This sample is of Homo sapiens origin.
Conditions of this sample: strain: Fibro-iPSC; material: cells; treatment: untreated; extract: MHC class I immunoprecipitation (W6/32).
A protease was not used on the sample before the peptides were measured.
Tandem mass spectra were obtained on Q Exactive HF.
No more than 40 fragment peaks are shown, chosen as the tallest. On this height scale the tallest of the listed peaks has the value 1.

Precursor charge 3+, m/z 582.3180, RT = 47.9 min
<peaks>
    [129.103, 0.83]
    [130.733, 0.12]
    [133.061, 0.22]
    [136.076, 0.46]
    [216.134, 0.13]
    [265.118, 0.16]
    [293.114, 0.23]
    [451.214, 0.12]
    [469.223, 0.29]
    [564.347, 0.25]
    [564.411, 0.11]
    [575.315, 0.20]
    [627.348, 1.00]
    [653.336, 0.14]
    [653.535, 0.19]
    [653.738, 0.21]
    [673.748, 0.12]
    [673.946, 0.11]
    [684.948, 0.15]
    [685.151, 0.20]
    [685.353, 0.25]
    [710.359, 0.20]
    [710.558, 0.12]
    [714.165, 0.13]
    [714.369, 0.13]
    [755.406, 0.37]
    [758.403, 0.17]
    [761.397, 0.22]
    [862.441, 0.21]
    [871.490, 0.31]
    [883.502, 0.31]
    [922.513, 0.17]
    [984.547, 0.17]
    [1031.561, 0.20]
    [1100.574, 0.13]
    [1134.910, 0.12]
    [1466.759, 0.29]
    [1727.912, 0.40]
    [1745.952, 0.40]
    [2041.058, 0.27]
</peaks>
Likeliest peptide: IRELDQKTWLNSKN, good, 90%
Molecular formula: C76H125N23O24
Mass error: +3.1 ppm
Bond coverage: 6 of 13
Measured neutral mass: 1743.932 Da
Residues the ladder does not order: I1-D5, L10-K13
Explained peaks: y1 = 133.061 | y5 = 575.315 | b5 = 627.348 | b6 = 755.406 | y6 = 761.397 | y7 = 862.441 | b7 = 883.502 | b8 = 984.547